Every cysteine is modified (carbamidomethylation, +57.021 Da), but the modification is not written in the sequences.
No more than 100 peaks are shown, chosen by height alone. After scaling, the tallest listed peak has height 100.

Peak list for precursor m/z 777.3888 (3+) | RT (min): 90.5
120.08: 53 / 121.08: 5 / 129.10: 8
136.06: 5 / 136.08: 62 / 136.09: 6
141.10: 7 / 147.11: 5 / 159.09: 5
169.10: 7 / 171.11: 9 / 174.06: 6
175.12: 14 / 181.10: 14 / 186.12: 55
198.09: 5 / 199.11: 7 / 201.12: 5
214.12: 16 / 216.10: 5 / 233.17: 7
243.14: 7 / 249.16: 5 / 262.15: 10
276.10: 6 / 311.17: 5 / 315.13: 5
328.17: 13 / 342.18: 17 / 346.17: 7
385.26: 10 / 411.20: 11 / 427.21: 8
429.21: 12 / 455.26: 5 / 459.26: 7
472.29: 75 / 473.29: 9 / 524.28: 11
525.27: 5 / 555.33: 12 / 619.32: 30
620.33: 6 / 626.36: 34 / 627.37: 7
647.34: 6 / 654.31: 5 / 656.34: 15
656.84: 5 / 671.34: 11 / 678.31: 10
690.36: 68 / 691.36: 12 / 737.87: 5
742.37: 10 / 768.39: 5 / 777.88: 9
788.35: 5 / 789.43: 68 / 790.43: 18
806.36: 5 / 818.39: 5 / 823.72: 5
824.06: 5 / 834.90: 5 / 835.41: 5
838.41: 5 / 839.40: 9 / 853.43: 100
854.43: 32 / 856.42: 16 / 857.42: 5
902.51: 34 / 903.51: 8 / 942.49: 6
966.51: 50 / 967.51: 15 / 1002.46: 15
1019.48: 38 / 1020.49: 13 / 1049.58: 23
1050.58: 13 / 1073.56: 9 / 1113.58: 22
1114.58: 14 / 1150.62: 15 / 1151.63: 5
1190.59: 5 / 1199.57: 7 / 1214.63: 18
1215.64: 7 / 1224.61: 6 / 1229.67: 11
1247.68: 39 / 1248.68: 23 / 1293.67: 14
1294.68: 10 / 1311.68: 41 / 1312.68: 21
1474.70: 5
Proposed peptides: {"NVQSLEANYPTFLYAM(+15.99)PISR": "confident, 99%"}
Modified residues: oxidation on M16 | Monoisotopic mass: 2329.1413 Da | Error: +1.4 ppm | Explained intensity: 89% | Bond coverage: 16 of 19 | Source protein: Lycopene epsilon cyclase (KIW84_013864, A0A9D5GYP2) | Protein's organism: Pisum sativum | Measured neutral mass: 2329.145 Da
Ions assigned: 175.12 -> y1; 262.15 -> y2; 472.29 -> y4; 619.32 -> y5; 690.36 -> y6; 853.43 -> y7; 427.21 -> y7++; 966.51 -> y8; 1113.58 -> y9; 1214.63 -> y10; 1311.68 -> y11; 656.34 -> y11++; 737.87 -> y12++; 214.12 -> b2; 342.18 -> b3; 429.21 -> b4; 671.34 -> b6; 742.37 -> b7; 856.42 -> b8; 1019.48 -> b9; 455.26 -> y4-NH3; 555.33 -> y5-CH4SO; 626.36 -> y6-CH4SO; 789.43 -> y7-CH4SO; 835.41 -> y7-H2O; 902.51 -> y8-CH4SO; 1049.58 -> y9-CH4SO; 1150.62 -> y10-CH4SO; 1247.68 -> y11-CH4SO; 1293.67 -> y11-H2O; 647.34 -> y11-H2O++; 411.20 -> b4-H2O; 524.28 -> b5-H2O; 525.27 -> b5-NH3; 654.31 -> b6-NH3; 838.41 -> b8-H2O; 839.40 -> b8-NH3; 1002.46 -> b9-NH3; 1199.57 -> b11-H2O; 186.12 -> a2; 171.11 -> internal PT-CO; 181.10 -> internal PT-H2O; 198.09 -> internal QS-H2O; 199.11 -> internal PT; 201.12 -> internal SL; 216.10 -> internal QS; 243.14 -> internal LE; 315.13 -> internal EAN; 328.17 -> internal PTF-H2O; 346.17 -> internal PTF; 459.26 -> internal PTFL; 120.08 -> imm. F; 136.08 -> imm. Y; 121.08 -> imm. F M+1; 473.29 -> y4 M+1; 620.33 -> y5 M+1; 627.37 -> y6-CH4SO M+1; 656.84 -> y11++ M+1; 691.36 -> y6 M+1; 790.43 -> y7-CH4SO M+1; 854.43 -> y7 M+1; 857.42 -> b8 M+1; 903.51 -> y8-CH4SO M+1; 967.51 -> y8 M+1; 1020.49 -> b9 M+1; 1050.58 -> y9-CH4SO M+1; 1114.58 -> y9 M+1; 1151.63 -> y10-CH4SO M+1; 1215.64 -> y10 M+1; 1248.68 -> y11-CH4SO M+1; 1294.68 -> y11-H2O M+1; 1312.68 -> y11 M+1

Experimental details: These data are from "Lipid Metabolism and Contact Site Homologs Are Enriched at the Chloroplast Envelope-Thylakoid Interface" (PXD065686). Sample source (organism): Lathyrus oleraceus. The study asks how lipids move from the chloroplast envelope to the thylakoid membrane, testing for direct membrane contacts. Pea chloroplast membranes were split into inner envelope and thylakoid fractions and then separated on continuous sucrose gradients. Serial gradient fractions were profiled by proteomics to find proteins enriched in an intermediate-density membrane population. enzyme=trypsin. Data acquired on Orbitrap Eclipse.